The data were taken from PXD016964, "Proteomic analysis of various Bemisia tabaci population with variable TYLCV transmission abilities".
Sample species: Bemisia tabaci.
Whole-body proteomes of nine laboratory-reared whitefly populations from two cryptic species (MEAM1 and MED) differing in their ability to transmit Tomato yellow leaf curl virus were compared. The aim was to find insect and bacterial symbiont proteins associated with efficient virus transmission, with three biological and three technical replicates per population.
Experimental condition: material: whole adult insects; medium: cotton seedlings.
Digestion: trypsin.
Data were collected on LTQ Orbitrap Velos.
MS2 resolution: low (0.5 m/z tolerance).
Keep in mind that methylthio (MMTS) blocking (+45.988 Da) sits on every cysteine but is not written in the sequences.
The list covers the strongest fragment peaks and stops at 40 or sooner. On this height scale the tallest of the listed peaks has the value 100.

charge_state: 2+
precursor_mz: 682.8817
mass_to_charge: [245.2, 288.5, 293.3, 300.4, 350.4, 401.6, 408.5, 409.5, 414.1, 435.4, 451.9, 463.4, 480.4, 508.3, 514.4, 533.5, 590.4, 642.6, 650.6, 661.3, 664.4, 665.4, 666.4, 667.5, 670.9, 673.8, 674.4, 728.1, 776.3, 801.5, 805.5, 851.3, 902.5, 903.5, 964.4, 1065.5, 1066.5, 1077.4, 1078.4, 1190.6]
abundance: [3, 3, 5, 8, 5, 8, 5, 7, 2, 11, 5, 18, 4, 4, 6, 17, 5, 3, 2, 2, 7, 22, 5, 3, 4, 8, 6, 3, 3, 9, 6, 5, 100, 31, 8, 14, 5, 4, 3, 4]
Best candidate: LGEYPYQILIR
P(correct): 0.99
Modifications: none
Monoisotopic mass: 1363.7500 Da
Mass error: -0.8 ppm
Explained intensity: 70%
Bond coverage: 7 of 10
Protein's organism: Bemisia tabaci
Neutral mass: 1363.749 Da
Residues the ladder does not order: L1-E3, Y6-Q7
Marked peaks: 902.5 = y_7; 903.5 = y_7 iso1; 463.4 = b_4; 533.5 = y_8(2+); 1065.5 = y_8; 435.4 = a_4; 300.4 = b_3; 401.6 = y_3; 673.8 = precursor-H2O(2+); 964.4 = b_8; 805.5 = y_6; 514.4 = y_4; 451.9 = y_7(2+); 1066.5 = y_8 iso1; 851.3 = b_7; 1190.6 = b_10; 1077.4 = b_9; 1078.4 = b_9 iso1